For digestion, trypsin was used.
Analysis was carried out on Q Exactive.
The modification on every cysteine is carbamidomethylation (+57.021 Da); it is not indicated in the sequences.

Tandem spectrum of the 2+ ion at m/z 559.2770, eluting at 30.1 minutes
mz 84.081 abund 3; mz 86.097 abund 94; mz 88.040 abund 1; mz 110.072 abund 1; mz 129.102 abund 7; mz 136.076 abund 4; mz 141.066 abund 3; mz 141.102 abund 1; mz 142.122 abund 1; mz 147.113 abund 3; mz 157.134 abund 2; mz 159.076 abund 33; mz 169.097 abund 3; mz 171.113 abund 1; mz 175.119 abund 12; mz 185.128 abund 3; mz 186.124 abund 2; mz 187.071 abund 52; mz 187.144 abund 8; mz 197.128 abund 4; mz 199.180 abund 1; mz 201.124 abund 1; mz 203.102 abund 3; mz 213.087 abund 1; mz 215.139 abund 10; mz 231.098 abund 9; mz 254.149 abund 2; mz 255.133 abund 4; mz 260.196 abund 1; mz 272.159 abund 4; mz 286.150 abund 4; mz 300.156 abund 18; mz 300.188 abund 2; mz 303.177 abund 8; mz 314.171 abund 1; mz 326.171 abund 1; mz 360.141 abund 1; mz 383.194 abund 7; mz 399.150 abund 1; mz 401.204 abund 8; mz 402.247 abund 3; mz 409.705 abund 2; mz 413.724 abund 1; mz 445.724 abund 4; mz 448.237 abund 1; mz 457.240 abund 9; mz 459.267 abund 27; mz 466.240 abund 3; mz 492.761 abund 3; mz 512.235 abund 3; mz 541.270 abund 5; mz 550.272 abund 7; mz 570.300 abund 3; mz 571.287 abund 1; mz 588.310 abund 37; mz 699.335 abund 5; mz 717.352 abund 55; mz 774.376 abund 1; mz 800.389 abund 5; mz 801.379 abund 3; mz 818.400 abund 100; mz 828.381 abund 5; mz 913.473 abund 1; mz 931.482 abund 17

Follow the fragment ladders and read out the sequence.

From precursor m/z 559.2770 and charge 2+, the neutral mass comes to 1116.539 Da.

y ladder (C-terminus first), start = water + proton (19.018):
y1 175.119: +156.101 = R
y2 303.177: +128.058 = Q
y3 402.247: +99.070 = V
y4 459.267: +57.020 = G
y5 588.310: +129.043 = E
y6 717.352: +129.042 = E
y7 818.400: +101.048 = T
y8 931.482: +113.082 = L/I
Taking the last y ion from MH+ leaves 186.06 = tentatively W, or A + D, or E + G, order unknown

Series: b; read from: N-terminus; start: a proton (1.007):
b 187.071: +186.064 = tentatively W, or A + D, or E + G, order unknown
b 300.156: +113.085 = L/I
b 401.204: +101.048 = T

Sequence with mass gaps: <gap 186.064>LTEEGVQR. Mass does not tell L from I, so L stands for either.

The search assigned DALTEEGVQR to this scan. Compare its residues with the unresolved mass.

DA accounts for the 186.064 gap (calc. 186.064).
Total: 1116.541 Da calculated, 1116.539 Da from the precursor.

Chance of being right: 99%
Annotation: 818.400 -> y7, 86.097 -> immonium L/I, 717.352 -> y6, 187.071 -> b2, 588.310 -> y5, 159.076 -> a2, 459.267 -> y4, 300.156 -> b3, 931.482 -> y8, 175.119 -> y1, 215.139 -> internal LT, 457.240 -> y8-H2O^2, 231.098 -> internal TE, 187.144 -> internal LT-CO, 401.204 -> b4, 303.177 -> y2, 383.194 -> b4-H2O, 550.272 -> parent-H2O^2, 699.335 -> y6-H2O, 800.389 -> y7-H2O, 197.128 -> internal LT-H2O, 286.150 -> y2-NH3, 272.159 -> a3, 492.761 -> y9-H2O^2, 203.102 -> internal TE-CO, 402.247 -> y3, 801.379 -> y7-NH3, 185.128 -> internal AL, 512.235 -> b5-H2O, 570.300 -> y5-H2O, 409.705 -> y7^2, 157.134 -> internal AL-CO, 213.087 -> internal TE-H2O, 913.473 -> y8-H2O, 360.141 -> internal TEE, 88.040 -> a1, 571.287 -> y5-NH3